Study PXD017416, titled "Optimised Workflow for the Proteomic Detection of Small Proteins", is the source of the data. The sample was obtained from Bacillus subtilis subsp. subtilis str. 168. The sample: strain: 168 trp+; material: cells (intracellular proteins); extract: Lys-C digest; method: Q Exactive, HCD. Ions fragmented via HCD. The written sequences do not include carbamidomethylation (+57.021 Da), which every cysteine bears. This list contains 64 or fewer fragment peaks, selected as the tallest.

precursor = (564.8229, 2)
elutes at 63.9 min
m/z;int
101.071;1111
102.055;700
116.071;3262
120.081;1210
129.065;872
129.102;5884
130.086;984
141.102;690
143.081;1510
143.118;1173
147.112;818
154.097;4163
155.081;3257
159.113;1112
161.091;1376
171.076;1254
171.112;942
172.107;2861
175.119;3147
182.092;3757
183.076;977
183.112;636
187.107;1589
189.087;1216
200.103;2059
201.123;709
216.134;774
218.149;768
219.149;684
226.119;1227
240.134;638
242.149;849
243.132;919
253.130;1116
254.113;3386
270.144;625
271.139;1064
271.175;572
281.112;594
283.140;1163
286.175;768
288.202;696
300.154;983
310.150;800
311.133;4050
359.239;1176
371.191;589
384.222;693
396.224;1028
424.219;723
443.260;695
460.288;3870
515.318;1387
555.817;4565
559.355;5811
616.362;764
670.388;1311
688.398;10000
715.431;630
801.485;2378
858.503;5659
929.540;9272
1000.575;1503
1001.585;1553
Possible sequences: {"QAAGLEVTAIR": "99%"}
Monoisotopic mass: 1127.6299 Da; Share of listed intensity explained: 69%; Bonds covered: 10 of 10; Protein match: Small ribosomal subunit protein uS11 (rpsK, P04969)
Identified fragments:
- a1, 101.071
- immonium E, 102.055
- internal AG, 129.065
- internal AA, 143.081
- internal GL-CO, 143.118
- internal GL, 171.112
- a2, 172.107
- y1, 175.119
- b2-H2O, 182.092
- b2-NH3, 183.076
- internal VT-H2O, 183.112
- b2, 200.103
- internal VT, 201.123
- internal AGL, 242.149
- internal LE, 243.132
- b3-H2O, 253.130
- b3-NH3, 254.113
- b3, 271.139
- y2-NH3, 271.175
- internal TAI, 286.175
- y2, 288.202
- internal GLE, 300.154
- b4-H2O, 310.150
- b4-NH3, 311.133
- y3, 359.239
- internal AGLE, 371.191
- b5-NH3, 424.219
- y4-NH3, 443.260
- y4, 460.288
- precursor-H2O++, 555.817
- y5, 559.355
- y6-H2O, 670.388
- y6, 688.398
- y7, 801.485
- y8, 858.503
- y9, 929.540
- y10, 1000.575
- y10 M+1, 1001.585